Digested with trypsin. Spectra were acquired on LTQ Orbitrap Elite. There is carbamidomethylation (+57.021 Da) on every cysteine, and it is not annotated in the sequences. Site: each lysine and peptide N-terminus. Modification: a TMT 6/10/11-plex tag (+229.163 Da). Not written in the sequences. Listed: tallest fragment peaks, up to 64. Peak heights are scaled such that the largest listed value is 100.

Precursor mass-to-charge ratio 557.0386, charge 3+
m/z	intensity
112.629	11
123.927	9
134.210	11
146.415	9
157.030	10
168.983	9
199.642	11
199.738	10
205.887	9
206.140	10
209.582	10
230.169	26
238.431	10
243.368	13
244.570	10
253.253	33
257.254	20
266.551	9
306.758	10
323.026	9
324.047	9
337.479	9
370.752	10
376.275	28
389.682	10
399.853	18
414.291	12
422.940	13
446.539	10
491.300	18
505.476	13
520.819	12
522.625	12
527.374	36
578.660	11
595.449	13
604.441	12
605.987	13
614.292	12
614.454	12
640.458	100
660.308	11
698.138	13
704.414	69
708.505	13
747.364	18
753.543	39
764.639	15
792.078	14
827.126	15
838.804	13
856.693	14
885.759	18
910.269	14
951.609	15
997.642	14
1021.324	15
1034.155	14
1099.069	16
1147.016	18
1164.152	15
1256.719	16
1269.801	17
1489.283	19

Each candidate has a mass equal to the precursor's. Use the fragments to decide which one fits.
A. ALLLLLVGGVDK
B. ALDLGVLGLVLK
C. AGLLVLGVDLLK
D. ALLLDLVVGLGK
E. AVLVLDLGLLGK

Candidate A: ALLLLLVGGVDK. Matched b and y fragment ions: 7 for A, 2 for B, 1 for C, 4 for D and 1 for E.

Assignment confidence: 99%
Fragment ions:
- y1, 376.28
- y2, 491.30
- y5, 704.41
- b2, 414.29
- b3, 527.37
- b4, 640.46
- b5, 753.54
- intact tag, 230.17